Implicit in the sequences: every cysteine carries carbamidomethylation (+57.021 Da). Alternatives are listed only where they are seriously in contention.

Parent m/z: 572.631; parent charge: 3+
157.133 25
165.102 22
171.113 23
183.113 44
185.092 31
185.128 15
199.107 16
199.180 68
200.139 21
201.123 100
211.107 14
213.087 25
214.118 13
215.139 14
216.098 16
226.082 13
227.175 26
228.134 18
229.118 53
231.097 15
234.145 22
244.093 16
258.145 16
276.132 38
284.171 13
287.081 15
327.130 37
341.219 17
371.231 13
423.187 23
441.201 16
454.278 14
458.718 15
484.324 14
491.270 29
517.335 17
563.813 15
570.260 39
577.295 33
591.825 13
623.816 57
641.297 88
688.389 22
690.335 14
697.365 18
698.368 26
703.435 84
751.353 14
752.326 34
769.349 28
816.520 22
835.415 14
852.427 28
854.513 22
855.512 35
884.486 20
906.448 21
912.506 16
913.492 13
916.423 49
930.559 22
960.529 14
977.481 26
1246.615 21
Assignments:
a2	199.180
b2	227.175
y2	284.171
b3	341.219
y4	454.278
y12++	623.816
y7	835.415
y8	906.448
y9-CH4SO	913.492
y9	977.481
y12	1246.615
Best candidate: ILNEPTAAAM(ox)AYGLHK
Confidence: 99%
Modifications: oxidation on M10
Formula: C76H122N20O23S
Calculated mass: 1714.8712 Da
Matched intensity: 17%
Bonds covered: 8 of 15
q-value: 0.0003
Protein match: Chaperone protein DnaK (dnaK, O67118)
Precursor neutral mass: 1714.871 Da
Stretches of unproven order: P5-A7, M10-Y12, G13-L14, H15-K16
Probably co-isolated: DPNISVALVSK/2 at m/z 571.82, with b2 213.087, y2 234.145, b3 327.130, y5 517.335, y7 703.435, y8 816.520, y9 930.559

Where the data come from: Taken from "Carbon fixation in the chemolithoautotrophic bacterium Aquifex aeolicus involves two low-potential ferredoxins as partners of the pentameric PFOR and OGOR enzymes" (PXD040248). The biological material was derived from Aquifex aeolicus. The proteins had been digested by trypsin. Mass spectrometer: Q Exactive. Fragmentation method: HCD.